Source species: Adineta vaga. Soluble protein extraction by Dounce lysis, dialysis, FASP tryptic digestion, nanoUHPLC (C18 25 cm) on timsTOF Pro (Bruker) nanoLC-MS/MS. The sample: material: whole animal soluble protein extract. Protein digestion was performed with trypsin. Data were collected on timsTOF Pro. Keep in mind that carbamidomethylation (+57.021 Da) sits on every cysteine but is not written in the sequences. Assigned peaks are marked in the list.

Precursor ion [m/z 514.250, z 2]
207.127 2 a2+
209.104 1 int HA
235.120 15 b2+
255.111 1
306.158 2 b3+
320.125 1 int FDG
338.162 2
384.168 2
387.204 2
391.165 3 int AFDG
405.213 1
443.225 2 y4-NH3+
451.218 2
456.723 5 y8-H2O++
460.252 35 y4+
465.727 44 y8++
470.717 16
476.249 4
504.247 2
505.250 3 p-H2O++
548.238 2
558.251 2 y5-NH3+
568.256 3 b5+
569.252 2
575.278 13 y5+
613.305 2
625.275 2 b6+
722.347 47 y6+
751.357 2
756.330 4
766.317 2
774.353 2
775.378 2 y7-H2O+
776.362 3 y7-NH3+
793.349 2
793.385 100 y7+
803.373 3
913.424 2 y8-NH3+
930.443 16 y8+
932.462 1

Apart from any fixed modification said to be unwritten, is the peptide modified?
Nope.

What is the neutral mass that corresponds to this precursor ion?
Computed: 1026.485 Da. Method: (m/z − 1.00728) × 2.

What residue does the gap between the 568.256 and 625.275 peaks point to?
The observed gap, 57.019, agrees with the residue mass of glycine (G), 57.021.

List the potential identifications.
1) PHAFDGLDR (prob. 0.99)

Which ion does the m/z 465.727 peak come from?
Ion: y8++. m/z: 465.727. Corresponds to the last 8 residues (HAFDGLDR), charge 2+.

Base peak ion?
That's y7+ at m/z 793.385, in other words the last 7 residues (AFDGLDR), charge 1+.

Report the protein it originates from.
Uncharacterized protein (XAT740_LOCUS40404, A0A815UCD6, Adineta ricciae), residues 293 to 301 (shared; other genes: 2).

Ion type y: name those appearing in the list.
y4, y5, y6, y7 and y8.